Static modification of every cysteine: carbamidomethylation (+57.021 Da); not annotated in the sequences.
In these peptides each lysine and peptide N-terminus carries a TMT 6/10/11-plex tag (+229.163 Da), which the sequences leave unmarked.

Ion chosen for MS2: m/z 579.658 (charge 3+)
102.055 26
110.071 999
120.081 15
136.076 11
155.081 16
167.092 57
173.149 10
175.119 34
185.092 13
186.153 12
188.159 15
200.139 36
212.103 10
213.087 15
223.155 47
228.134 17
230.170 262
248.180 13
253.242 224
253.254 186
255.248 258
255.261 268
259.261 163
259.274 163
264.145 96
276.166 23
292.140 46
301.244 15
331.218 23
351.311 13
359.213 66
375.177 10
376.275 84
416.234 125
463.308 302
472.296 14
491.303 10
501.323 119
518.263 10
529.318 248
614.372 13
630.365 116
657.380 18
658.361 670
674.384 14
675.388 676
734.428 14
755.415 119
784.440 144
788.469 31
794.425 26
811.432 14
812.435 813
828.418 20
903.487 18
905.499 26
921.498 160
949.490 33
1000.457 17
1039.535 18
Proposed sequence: EGIEPGHIPDSK (almost certain)
Formula: C71[13C]8H127N17[15N]2O24
Theoretical neutral mass: 1735.9510 Da
Intensity explained: 74%
Peak annotations: y1 (376.275), y2 (463.308), y4 (675.388), y5 (788.469), b1 (359.213), b2 (416.234), b3 (529.318), b4 (658.361), b5 (755.415), b6 (812.435), b7 (949.490), y2-H2O^2 (223.155), y4-H2O (657.380), b6-H2O (794.425), a1 (331.218), a3 (501.323), a4 (630.365), a6 (784.440), a7 (921.498), internal PG (155.081), internal PD-CO (185.092), internal PD (213.087), internal PGH (292.140), E immonium (102.055), H immonium (110.071), intact tag (230.170)

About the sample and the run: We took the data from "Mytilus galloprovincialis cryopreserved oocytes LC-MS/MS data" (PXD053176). The analysed material came from Mytilus galloprovincialis. Sample details: material: oocytes; multiplexed conditions: seawater control, DMSO 1.5 M, ethylene glycol 1.5 M, each cryoprotectant with flash freezing or monitored slow freezing; fraction: 3. Protease used: trypsin. Analysis was carried out on LTQ Orbitrap Elite.